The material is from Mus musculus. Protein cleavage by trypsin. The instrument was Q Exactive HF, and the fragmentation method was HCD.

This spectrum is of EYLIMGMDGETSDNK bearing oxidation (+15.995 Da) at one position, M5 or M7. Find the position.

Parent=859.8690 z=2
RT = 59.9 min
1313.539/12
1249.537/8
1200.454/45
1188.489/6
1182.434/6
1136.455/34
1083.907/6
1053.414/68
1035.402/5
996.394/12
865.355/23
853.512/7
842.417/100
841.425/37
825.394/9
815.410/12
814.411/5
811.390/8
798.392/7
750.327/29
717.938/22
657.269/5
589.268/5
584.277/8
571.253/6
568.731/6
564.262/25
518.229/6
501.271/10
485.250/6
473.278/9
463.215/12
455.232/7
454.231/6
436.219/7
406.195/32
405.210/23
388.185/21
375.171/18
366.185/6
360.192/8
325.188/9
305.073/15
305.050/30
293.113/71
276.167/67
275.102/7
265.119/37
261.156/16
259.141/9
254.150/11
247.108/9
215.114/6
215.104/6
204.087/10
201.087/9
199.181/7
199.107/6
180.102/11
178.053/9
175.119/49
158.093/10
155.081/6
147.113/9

The signal assigned to y9 at 996.394 and y10 at 1053.414 is compatible with M5 and not with M7. Site = M5; peptide = EYLIM[Oxidation]GMDGETSDNK.

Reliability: near certain
Annotation:
mz,ion
147.113,y1
261.156,y2
265.119,a2
275.102,b2-H2O
293.113,b2
388.185,b3-H2O
406.195,b3
463.215,y4
501.271,b4-H2O
564.262,y5
657.269,y12++
750.327,y7
865.355,y8
996.394,y9
1035.402,y10-H2O
1053.414,y10
1136.455,y11-CH4SO
1182.434,y11-H2O
1200.454,y11
1249.537,y12-CH4SO
1313.539,y12